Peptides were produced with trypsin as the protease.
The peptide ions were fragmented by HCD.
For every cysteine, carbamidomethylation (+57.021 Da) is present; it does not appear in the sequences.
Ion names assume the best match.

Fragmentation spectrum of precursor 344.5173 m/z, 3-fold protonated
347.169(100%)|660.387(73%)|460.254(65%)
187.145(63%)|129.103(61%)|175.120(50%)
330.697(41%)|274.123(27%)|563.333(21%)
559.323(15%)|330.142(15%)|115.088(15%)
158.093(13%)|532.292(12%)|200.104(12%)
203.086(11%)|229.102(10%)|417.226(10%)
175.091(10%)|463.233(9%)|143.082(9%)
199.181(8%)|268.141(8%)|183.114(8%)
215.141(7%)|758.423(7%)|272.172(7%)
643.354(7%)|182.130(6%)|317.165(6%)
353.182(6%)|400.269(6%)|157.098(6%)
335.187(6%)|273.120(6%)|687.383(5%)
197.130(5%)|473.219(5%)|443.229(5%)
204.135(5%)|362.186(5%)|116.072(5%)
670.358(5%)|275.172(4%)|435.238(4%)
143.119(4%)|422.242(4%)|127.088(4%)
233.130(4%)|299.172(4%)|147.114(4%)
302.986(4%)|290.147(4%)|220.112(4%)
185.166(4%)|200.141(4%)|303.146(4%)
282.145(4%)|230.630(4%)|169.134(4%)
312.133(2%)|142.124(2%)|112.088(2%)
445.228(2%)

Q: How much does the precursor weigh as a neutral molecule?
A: The calculation (m/z − 1.00728) × 3 returns 1030.530 Da.

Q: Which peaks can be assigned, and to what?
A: y1 +R (175.120) | y2 +D (290.147) | y3 +G (347.169) | y4 +I (460.254) | y4++ (230.630) | y5 +V (559.323) | y6 +Q (687.383) | y7 +A (758.423) | b2 +AA (143.082) | b3 +M (274.123) | b5 +AQ (473.219) | y1-NH3 (158.093) | y2-NH3 (273.120) | y3-NH3 (330.142) | y4-NH3 (443.229) | y6-NH3 (670.358) | y6-H2O++ (335.187) | a2 (115.088) | a5 (445.228) | int AM-CO (175.091) | int AQ (200.104) | int AM (203.086) | int AQV (299.172) | immonium R-NH3 (112.088)

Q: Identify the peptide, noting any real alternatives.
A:
1. AAMAQVIGDR 0.99